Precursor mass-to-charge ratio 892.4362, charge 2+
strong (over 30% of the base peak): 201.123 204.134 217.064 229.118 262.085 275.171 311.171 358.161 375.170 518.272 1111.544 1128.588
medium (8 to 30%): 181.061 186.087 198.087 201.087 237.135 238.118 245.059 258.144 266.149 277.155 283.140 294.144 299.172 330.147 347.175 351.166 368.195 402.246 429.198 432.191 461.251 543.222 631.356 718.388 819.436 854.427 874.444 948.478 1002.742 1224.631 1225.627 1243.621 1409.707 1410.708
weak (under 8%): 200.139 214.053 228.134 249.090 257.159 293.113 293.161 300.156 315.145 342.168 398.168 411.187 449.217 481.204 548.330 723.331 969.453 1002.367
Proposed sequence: M[Oxidation]NIGQLYETSLGWAGK [confident]
Modified residues: oxidation on M1
Formula: C79H122N20O25S
Mass error: -1.8 ppm
Explained intensity: 64%
Backbone bonds with an ion: 13 of 15
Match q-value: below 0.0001
From protein: DNA-directed RNA polymerase subunit beta (rpoB, Q8KG15)
Annotated peaks: GQ internal 186.087, b2-CH4SO 198.087, NI-CO internal 200.139, SL internal 201.123, y2 204.134, NI internal 228.134, b2-NH3 245.059, y3-H2O 257.159, y3-NH3 258.144, b2 262.085, y3 275.171, LY internal 277.155, YE internal 293.113, IGQ internal 299.172, b3-CH4SO 311.171, GWA internal 315.145, a3 347.175, b4-CH4SO 368.195, b3 375.170, b4 432.191, y4 461.251, y5 518.272, b5-NH3 543.222, y6 631.356, y7 718.388, y8 819.436, y9 948.478, y10 1111.544, y11 1224.631, y11+i 1225.627, y13 1409.707, y13+i 1410.708

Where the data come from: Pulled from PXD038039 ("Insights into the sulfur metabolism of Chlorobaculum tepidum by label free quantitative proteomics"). Organism(s): Chlorobaculum tepidum TLS. The sample: material: whole cell lysate; time: 40 hours post incubation. The sample was digested using trypsin. Ion dissociation was performed by HCD.